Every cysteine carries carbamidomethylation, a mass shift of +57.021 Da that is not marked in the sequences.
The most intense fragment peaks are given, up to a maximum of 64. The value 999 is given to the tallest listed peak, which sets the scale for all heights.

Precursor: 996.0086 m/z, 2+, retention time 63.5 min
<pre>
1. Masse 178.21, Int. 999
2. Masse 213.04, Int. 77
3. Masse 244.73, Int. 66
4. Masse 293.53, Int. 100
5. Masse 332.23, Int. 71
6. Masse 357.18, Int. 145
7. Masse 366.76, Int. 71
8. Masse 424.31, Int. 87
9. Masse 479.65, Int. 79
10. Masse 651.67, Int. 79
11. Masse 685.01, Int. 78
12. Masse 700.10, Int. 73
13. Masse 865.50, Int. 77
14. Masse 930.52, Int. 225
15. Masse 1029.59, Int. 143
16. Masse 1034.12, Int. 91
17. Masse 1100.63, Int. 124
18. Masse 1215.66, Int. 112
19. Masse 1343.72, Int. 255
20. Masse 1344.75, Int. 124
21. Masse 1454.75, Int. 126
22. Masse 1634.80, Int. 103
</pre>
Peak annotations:
- y7, 930.52
- y8 +V, 1029.59
- y9 +A, 1100.63
- y10 +D, 1215.66
- y12 +GA, 1343.72
- b3 +IDQ, 357.18
- y13-NH3, 1454.75
Likeliest peptide: IDQYQGADAVGLEEK[+114.0429]IK
Assignment confidence: 0.90
Monoisotopic mass: 1990.0007 Da
Species: Homo sapiens
Observed mass: 1990.003 Da
Order taken from the database: I1-Q3, Y4-Q5, G6-A7, G11-K17

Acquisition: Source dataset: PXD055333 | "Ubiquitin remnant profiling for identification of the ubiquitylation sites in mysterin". Organism of origin: Homo sapiens. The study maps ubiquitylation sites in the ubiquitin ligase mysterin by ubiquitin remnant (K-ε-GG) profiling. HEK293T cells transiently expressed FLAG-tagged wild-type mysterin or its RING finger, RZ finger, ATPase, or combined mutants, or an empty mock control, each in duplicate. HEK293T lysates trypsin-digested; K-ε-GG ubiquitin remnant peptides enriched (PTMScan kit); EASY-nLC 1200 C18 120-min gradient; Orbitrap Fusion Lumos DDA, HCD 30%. Sample conditions: strain: HEK293T; material: cells; genotype: mysterin ATPase mutant (K2426A/K2775A) overexpression; extract: K-ε-GG ubiquitin remnant peptide enrichment. Digestion protease: trypsin. The mass spectrometer used was Orbitrap Fusion Lumos, with HCD as the fragmentation method.